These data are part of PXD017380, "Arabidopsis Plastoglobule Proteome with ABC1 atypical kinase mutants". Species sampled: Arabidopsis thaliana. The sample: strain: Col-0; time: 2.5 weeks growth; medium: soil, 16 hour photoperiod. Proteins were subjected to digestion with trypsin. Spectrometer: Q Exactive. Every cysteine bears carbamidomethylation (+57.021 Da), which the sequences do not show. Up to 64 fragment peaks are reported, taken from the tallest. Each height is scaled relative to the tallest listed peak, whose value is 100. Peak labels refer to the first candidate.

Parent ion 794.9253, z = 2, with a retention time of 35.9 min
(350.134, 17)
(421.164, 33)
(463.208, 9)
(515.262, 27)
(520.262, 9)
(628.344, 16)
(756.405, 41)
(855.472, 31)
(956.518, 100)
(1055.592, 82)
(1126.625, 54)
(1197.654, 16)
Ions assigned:
ion	m/z
y5	515.262
y6	628.344
y7	756.405
y8	855.472
y9	956.518
y10	1055.592
y11	1126.625
y12	1197.654
DYA internal	350.134
Sequence: IDYAAVTVQLPGGER
Confidence: secure
Could also be: none found
Mods: none | Measured neutral mass: 1587.836 Da | Termini: one end was not made by the enzyme